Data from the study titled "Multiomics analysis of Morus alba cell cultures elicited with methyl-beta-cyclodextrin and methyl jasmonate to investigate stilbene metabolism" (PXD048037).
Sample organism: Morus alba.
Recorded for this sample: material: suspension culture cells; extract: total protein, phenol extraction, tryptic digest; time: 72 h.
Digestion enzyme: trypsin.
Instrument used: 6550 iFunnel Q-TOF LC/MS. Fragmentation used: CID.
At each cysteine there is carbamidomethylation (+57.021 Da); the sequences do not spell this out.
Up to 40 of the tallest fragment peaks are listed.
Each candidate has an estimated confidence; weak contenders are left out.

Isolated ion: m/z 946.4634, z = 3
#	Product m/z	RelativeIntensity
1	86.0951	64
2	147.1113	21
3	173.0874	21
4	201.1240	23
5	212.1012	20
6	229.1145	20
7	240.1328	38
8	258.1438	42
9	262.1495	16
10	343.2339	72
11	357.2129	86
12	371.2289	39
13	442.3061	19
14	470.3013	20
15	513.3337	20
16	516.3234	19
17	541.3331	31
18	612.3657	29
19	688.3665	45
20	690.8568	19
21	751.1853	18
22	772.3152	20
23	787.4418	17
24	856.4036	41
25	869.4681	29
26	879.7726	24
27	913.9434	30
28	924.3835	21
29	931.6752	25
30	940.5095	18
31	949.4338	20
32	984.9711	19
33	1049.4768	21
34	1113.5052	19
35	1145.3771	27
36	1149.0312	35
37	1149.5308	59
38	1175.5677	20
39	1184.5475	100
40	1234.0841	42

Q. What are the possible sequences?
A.
1. ISGLVAAQEAADPFEYCDIVTTTTHK [confident]

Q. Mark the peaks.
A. y1 147.1113, y6 688.3665, y7 787.4418, y10 1175.5677, y14^2+ 856.4036, y16^2+ 949.4338, y17^2+ 984.9711, y18^2+ 1049.4768, y19^2+ 1113.5052, y20^2+ 1149.0312, y21^2+ 1184.5475, y22^2+ 1234.0841, b2 201.1240, b3 258.1438, b4 371.2289, b5 470.3013, b6 541.3331, b7 612.3657, b9 869.4681, b10 940.5095, b3-18 240.1328, a4 343.2339, a5 442.3061, internal SGLV 357.2129, Imm-L/I 86.0951, y20^2+ isotope 1149.5308

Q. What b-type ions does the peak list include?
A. b2, b3, b4, b5, b6, b7, b9 and b10.

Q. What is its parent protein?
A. Serine hydroxymethyltransferase (L484_026837, W9RUJ2, Morus notabilis), residues 219 to 244.

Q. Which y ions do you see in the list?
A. y1, y6, y7, y10, y14, y16, y17, y18, y19, y20, y21 and y22.

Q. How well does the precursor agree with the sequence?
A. A theoretical m/z of 946.4603 puts the error at +3.3 ppm.